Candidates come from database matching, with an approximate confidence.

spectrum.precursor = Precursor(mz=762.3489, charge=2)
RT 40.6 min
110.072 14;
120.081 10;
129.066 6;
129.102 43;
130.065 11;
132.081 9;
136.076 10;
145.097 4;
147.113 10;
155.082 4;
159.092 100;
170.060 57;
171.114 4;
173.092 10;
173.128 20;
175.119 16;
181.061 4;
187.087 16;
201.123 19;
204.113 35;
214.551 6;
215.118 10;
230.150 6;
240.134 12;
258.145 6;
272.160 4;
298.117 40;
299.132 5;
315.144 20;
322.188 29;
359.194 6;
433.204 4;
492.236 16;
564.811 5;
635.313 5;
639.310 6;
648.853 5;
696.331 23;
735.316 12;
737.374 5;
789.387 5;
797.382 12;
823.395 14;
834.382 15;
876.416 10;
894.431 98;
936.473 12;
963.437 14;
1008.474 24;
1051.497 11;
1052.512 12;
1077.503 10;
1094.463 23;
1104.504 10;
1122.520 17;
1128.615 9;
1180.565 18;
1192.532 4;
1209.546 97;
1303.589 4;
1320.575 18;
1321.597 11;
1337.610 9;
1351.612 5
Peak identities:
- 492.236: y(4)
- 639.310: y(5) +F
- 696.331: y(6) +G
- 797.382: y(7) +T
- 894.431: y(8) +P
- 1008.474: y(9) +N
- 1122.520: y(10) +N
- 1209.546: y(11) +S
- 1337.610: y(12) +Q
- 315.144: b(2) +WQ
- 876.416: y(8)-H2O
- 1104.504: y(10)-H2O
- 1192.532: y(11)-NH3
- 1320.575: y(12)-NH3
- 298.117: b(2)-NH3
- 120.081: F immonium
- 159.092: W immonium
Leading candidate: WQSNNPTGFRTES
Probability: 99%
Elemental formula: C65H94N20O23
Backbone bonds with an ion: 9 of 12
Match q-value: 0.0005
Measured neutral mass: 1522.683 Da

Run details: Sampled organism(s): Dreissena polymorpha. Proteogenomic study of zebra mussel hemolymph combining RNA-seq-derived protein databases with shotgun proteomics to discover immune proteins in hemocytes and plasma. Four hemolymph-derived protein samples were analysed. The enzyme used for digestion was trypsin. Spectrometer: Q Exactive.